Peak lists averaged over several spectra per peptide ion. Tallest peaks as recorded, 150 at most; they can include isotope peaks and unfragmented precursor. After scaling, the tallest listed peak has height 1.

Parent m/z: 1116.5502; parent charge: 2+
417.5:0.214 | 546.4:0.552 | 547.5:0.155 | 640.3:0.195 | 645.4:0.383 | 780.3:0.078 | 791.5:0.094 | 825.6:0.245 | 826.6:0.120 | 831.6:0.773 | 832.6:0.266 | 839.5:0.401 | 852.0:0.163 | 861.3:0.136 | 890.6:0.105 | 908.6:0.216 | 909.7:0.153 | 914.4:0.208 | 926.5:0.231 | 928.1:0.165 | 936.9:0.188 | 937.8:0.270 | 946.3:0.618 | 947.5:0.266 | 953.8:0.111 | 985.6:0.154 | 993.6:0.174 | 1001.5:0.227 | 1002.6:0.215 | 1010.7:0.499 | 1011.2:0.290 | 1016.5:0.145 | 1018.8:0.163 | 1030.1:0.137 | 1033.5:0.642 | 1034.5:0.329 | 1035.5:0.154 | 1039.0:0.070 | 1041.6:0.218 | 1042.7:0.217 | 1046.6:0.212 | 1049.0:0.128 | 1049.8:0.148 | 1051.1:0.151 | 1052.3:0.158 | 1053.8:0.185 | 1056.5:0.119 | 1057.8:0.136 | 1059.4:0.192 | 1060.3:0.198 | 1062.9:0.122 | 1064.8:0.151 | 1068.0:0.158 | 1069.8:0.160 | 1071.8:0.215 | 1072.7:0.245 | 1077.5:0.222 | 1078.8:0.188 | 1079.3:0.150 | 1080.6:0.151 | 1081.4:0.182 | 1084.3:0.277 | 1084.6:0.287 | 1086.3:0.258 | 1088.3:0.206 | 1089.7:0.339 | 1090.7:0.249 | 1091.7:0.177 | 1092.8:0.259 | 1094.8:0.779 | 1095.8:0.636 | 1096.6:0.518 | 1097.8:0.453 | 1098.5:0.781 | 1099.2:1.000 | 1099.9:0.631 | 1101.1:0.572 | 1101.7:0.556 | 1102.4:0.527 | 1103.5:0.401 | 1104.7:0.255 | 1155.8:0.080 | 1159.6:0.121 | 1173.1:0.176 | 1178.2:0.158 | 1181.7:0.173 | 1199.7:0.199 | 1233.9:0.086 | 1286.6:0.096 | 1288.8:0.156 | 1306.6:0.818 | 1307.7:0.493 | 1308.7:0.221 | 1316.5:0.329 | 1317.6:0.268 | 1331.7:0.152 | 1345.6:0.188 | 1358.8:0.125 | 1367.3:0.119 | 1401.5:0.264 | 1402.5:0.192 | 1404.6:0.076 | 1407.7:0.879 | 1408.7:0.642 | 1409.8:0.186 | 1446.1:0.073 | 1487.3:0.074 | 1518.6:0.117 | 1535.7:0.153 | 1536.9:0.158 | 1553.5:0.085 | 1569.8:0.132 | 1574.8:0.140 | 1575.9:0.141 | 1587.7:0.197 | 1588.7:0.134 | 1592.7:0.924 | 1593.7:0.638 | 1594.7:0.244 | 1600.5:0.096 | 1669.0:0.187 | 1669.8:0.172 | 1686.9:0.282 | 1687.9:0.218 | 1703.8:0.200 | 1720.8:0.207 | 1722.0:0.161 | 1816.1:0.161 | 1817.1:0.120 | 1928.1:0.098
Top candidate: LVEGLQGQTWSSDWVEELR
Certainty: near certain
Lower-ranked matches: none close
PTMs: none; Elemental formula: C99H150N26O33; Monoisotopic mass: 2231.0859 Da; Share of listed intensity explained: 35%; Bond coverage: 11 of 18; Order not shown by the fragments: L1-V2, E3-L5, W10-S11, E16-R19
Ions assigned: y4+ at 546.4 | y5+ +V at 645.4 | y6+ +W at 831.6 | y8+ +SD at 1033.5 | y10+ +WS at 1306.6 | y11+ +T at 1407.7 | y12+ +Q at 1535.7 | y13+ +G at 1592.7 | y14+ +Q at 1720.8 | y17++ +EGL at 1010.7 | b6+ at 640.3 | b8+ +GQ at 825.6 | b9+ +T at 926.5 | b11+ +WS at 1199.7 | b12+ +S at 1286.6 | b14+ +DW at 1587.7 | b15+ +V at 1686.9 | y8-NH3+ at 1016.5 | y14-NH3+ at 1703.8 | b11-H2O+ at 1181.7 | b14-H2O+ at 1569.8 | b9-H2O+ or y15-H2O++ at 908.6 | y16++ or y7+ at 946.3 | y4+ M+1 at 547.5 | b8+ M+1 at 826.6 | y6+ M+1 at 832.6 | y8+ M+1 at 1034.5 | y10+ M+1 at 1307.7 | y11+ M+1 at 1408.7 | b14+ M+1 at 1588.7 | y13+ M+1 at 1593.7 | b15+ M+1 at 1687.9 | y14+ M+1 at 1722.0

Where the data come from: The sample material stems from Rattus norvegicus. The peptide ions were fragmented by CID. Expect fragment mass errors of up to 0.5 m/z.